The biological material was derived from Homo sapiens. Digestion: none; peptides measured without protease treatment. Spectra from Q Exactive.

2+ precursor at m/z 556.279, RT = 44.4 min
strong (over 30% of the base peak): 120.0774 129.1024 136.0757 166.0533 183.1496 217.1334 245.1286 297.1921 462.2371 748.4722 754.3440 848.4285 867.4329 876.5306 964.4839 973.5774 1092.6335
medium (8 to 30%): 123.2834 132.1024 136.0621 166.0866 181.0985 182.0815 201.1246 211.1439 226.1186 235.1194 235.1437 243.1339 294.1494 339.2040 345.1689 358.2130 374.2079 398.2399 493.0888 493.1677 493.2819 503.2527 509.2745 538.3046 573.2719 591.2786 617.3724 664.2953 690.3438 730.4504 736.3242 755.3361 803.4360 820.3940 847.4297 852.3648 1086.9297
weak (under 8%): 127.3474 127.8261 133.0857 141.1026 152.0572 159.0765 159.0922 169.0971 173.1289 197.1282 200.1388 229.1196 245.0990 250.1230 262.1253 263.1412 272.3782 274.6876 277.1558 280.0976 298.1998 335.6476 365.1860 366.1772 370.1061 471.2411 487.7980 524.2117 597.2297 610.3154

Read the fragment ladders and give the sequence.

The neutral mass is 1110.543 Da for the 2+ precursor at m/z 556.279.

y ladder from the C-terminus, baseline water + proton = 19.018:
y1 166.0533: +147.0355 = M(+15.99)
y2 294.1494: +128.0961 = K
y3 365.1860: +71.0366 = A
y4 462.2371: +97.0511 = P
y5 591.2786: +129.0415 = E
y6 754.3440: +163.0654 = Y
y7 867.4329: +113.0889 = L/I
y8 964.4839: +97.0510 = P
From the final y ion to the full peptide (MH+): 147.07 = F

b series, N-terminal end first, starting from the mass of a proton (1.007):
b2 245.1286: +244.1213 = maybe F + P, or L/I + M; order not shown
b3 358.2130: +113.0844 = L/I

The matched peptide is FPLYEPAKM(ox), calculated mass 1110.542 Da. The mass differences alone cannot distinguish L from I.

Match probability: 99%
Fragment annotation:
- 136.0757: immonium Y
- 166.0533: y1
- 217.1334: a2
- 245.1286: b2
- 294.1494: y2
- 297.1921: PAK internal
- 358.2130: b3
- 365.1860: y3
- 374.2079: PLY internal
- 398.2399: y4-CH4SO
- 462.2371: y4
- 503.2527: PLYE internal
- 573.2719: y5-H2O
- 591.2786: y5
- 690.3438: y6-CH4SO
- 754.3440: y6
- 803.4360: y7-CH4SO
- 867.4329: y7
- 964.4839: y8